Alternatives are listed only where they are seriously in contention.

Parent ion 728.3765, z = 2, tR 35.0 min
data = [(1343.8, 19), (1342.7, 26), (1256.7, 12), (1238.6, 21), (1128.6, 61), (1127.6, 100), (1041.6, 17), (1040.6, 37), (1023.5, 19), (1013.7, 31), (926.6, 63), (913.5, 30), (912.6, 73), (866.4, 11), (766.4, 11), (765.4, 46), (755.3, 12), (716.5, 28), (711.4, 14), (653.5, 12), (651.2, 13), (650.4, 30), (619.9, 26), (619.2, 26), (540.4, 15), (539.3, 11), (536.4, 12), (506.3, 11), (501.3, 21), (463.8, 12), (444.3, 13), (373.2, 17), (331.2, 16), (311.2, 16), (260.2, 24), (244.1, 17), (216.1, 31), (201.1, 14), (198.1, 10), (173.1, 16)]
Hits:
1) ISQSQFDNYLLK | secure
Mods: none | Mass error: -1.4 ppm | Explained intensity: 61% | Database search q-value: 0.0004 | Measured neutral mass: 1454.738 Da | Order not shown by the fragments: L11-K12
Peak assignments:
* 260.2 = y2
* 373.2 = y3
* 536.4 = y4
* 650.4 = y5
* 765.4 = y6
* 912.6 = y7
* 1040.6 = y8
* 1127.6 = y9
* 1342.7 = y11
* 201.1 = b2
* 1023.5 = y8-NH3
* 1238.6 = y10-NH3
* 311.2 = b3-H2O
* 173.1 = a2
* 651.2 = y5 isotope
* 766.4 = y6 isotope
* 913.5 = y7 isotope
* 1041.6 = y8 isotope
* 1128.6 = y9 isotope
* 1343.8 = y11 isotope

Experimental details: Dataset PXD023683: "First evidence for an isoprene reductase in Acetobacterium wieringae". Sample details: organism: enrichment culture (Acetobacterium wieringae and Comamonas sp.); material: cells; medium: H2/bicarbonate minimal medium; treatment: no isoprene; time: 10 days. The protease here was trypsin. These are HCD spectra acquired on Orbitrap Fusion Lumos. MS2 resolution: low (0.5 m/z tolerance).